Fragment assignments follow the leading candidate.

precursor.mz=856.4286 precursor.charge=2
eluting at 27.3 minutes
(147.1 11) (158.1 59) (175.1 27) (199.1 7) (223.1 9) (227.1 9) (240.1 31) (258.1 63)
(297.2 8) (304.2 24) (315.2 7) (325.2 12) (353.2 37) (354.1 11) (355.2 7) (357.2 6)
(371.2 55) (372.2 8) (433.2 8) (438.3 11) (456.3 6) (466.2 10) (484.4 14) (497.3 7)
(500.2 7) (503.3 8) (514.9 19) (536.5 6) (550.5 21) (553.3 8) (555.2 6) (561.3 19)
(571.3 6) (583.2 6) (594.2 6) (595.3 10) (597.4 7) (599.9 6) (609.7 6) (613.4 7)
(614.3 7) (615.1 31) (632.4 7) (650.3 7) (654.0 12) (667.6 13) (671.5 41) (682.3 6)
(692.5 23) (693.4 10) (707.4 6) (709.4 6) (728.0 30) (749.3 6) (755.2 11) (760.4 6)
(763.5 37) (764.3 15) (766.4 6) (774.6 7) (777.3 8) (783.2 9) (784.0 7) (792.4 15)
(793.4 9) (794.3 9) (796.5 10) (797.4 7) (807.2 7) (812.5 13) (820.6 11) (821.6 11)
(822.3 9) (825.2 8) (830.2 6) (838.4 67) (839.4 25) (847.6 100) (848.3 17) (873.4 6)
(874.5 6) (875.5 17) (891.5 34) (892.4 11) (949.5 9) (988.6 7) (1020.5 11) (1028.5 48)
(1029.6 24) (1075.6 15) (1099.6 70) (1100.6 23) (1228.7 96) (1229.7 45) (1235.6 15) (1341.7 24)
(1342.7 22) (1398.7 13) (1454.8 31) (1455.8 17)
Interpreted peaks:
175.1  y1+ +R
304.2  y2+ +E
433.2  y3+ +E
561.3  y4+ +K
692.5  y5+ +M
763.5  y6+ +A
891.5  y7+ +Q
1028.5  y8+ +H
514.9  y8++
1099.6  y9+ +A
550.5  y9++
1228.7  y10+ +E
615.1  y10++
1341.7  y11+ +I
671.5  y11++
1454.8  y12+ +L
728.0  y12++
258.1  b2+ +EQ
371.2  b3+ +L
484.4  b4+ +I
613.4  b5+ +E
949.5  b8+ +AHQ
1020.5  b9+ +A
240.1  b2-H2O+
353.2  b3-H2O+
456.3  a4+
847.6  prec-H2O++
354.1  b3-H2O+ 13C
372.2  b3+ 13C
693.4  y5+ 13C
764.3  y6+ 13C
892.4  y7+ 13C
1029.6  y8+ 13C
1100.6  y9+ 13C
1229.7  y10+ 13C
1342.7  y11+ 13C
1455.8  y12+ 13C
Assignment: EQLIEAHQAMKEER, probability 99%
Modifications: none
Chemical formula: C71H118N22O25S
Monoisotopic mass: 1710.8359 Da
Bonds covered: 12 of 13
Protein match: Trichohyalin (Tb07.13M20.220, Q57YC0)
Taxon: Trypanosoma brucei
Order not shown by the fragments: E1-Q2

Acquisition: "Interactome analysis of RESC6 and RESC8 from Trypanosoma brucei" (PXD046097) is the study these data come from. Sample species: Trypanosoma brucei. Recorded for this sample: strain: procyclic form 29-13; material: mitochondrial extract; extract: streptavidin pulldown of biotinylated proteins; genotype: RESC6-TurboID, RESC14 RNAi. Proteolytic enzyme: trypsin. How were the spectra acquired? On Orbitrap Fusion Lumos, using HCD. Expect fragment mass errors of up to 0.5 m/z.